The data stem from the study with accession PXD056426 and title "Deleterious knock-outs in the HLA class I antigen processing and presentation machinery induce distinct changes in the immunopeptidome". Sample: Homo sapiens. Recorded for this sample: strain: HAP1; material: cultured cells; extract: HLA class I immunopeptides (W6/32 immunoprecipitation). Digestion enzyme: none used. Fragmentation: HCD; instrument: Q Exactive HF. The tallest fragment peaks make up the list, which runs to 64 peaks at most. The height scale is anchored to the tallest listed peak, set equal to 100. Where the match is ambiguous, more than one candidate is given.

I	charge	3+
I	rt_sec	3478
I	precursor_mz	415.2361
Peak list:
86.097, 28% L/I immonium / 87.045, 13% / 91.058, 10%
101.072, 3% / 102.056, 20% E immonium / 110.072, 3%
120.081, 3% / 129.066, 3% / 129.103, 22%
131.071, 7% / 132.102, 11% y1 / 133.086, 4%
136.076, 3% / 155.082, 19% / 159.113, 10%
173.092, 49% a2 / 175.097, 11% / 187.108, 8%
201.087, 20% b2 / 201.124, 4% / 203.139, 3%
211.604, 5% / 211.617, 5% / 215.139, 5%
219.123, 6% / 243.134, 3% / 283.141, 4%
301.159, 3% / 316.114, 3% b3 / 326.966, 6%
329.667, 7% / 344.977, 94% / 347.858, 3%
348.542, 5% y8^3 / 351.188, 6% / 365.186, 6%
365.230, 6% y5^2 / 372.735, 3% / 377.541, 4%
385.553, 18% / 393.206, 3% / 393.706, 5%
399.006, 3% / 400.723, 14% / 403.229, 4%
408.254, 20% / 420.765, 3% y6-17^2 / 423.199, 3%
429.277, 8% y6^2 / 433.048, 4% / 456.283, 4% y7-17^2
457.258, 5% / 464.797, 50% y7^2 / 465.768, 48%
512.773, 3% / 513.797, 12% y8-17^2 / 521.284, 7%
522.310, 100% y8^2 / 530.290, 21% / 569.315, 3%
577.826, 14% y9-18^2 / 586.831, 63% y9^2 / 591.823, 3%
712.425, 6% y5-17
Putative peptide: AEDAKWRVRL
Certainty: 99%
Modified residues: none; Chemical formula: C55H90N18O15; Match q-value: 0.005